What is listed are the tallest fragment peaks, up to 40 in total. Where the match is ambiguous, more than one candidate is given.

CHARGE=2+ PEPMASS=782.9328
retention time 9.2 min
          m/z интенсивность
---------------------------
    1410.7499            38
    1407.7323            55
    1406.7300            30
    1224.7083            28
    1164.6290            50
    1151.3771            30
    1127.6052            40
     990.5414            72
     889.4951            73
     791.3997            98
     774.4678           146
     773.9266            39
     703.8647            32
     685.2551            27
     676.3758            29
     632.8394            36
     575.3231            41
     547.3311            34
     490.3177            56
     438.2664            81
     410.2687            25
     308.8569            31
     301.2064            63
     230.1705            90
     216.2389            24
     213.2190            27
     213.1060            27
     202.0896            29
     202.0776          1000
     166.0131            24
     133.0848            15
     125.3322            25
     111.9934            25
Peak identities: y2 at 490.3177, y6 at 774.4678, y7 at 889.4951, y8 at 990.5414, y9 at 1127.6052, y10 2+ at 632.8394, b1 at 301.2064, b2 at 438.2664, b3 at 575.3231, b4 at 676.3758, b5 at 791.3997, a2 at 410.2687, a3 at 547.3311, precursor-H2O 2+ at 773.9266, intact tag at 230.1705
Peptide candidates: {"[TMT6plex]-AHHTN[Deamidated]GGAVNK[TMT6plex]": 0.99}
Elemental formula: C61[13C]8H111N19[15N]2O20
Precursor mass error: -0.8 ppm
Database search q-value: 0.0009

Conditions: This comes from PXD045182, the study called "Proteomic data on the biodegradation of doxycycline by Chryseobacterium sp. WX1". Species: Chryseobacterium sp. P567. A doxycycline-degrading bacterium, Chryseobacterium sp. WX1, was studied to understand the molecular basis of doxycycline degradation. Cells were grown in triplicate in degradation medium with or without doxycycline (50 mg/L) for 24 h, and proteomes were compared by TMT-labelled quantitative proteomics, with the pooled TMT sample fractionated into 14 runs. Sample conditions: strain: WX1; material: cells; time: 24 h; medium: doxycycline degradation medium. Proteins were proteolysed with trypsin. Precursors were fragmented using HCD; instrument: Orbitrap Exploris 480.